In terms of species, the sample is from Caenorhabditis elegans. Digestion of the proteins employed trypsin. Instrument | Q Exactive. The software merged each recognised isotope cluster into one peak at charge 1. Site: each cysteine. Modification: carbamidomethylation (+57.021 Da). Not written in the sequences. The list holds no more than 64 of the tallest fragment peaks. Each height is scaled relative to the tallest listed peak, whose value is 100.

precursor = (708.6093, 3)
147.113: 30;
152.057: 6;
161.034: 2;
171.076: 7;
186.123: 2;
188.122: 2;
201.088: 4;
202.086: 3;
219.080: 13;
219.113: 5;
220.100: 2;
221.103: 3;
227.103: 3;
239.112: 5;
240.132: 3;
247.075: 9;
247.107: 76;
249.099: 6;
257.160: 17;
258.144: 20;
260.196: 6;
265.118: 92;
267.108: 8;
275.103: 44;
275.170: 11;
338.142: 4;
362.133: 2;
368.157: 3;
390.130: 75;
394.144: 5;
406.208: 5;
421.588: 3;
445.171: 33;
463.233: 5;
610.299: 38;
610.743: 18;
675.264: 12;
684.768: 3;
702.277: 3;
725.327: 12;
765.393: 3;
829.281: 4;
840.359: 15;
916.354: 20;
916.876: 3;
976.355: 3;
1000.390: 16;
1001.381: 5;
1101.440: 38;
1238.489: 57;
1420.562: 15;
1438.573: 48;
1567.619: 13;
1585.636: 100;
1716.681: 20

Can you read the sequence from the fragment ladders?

The precursor is at m/z 708.6093, its charge is 3+, and its neutral mass is 2122.806 Da.

For the y series, read from the C-terminus and start from water plus a proton (19.018):
y1 147.113: +128.095 = K
y2 275.170: +128.057 = Q
y3 406.208: +131.038 = M
y4 463.233: +57.025 = G
y5 610.299: +147.066 = F
y6 725.327: +115.028 = D
y7 840.359: +115.032 = perhaps D
y8 1000.390: +160.031 = C(+57.02)
y9 1101.440: +101.050 = T
y10 1238.489: +137.049 = H
y12 1438.573: +200.084 = a gap that may be A + E (this step gives no order)
y13 1585.636: +147.063 = F
y14 1716.681: +131.045 = M
Taking the last y ion from MH+ leaves 407.13 = a gap, not read here

From these steps alone: {407.13}MF{200.084}HTC{115.032}DFGMQK.

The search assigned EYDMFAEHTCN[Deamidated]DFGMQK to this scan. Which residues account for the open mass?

- EYD: calculated 407.133, observed 407.13
- AE: calculated 200.080, observed 200.084
- N[Deamidated]: calculated 115.027, observed 115.032
Calculated mass 2122.807 Da; observed 2122.806 Da.

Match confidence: near certain, 99%
Interpreted peaks: 147.113: y1 | 201.088: internal AE | 219.080: internal DM-CO | 219.113: internal FA | 221.103: internal HT-H2O | 239.112: internal HT | 247.075: internal DM | 249.099: internal EH-H2O | 257.160: y2-H2O | 258.144: y2-NH3 | 265.118: a2 | 267.108: internal EH | 275.103: b2-H2O | 275.170: y2 | 368.157: internal EHT | 390.130: b3-H2O | 394.144: internal DMF | 406.208: y3 | 463.233: y4 | 610.299: y5 | 610.743: y10-H2O²⁺ | 675.264: y11-H2O²⁺ | 725.327: y6 | 840.359: y7 | 916.354: y15²⁺ | 1000.390: y8 | 1101.440: y9 | 1238.489: y10 | 1420.562: y12-H2O | 1438.573: y12 | 1567.619: y13-H2O | 1585.636: y13 | 1716.681: y14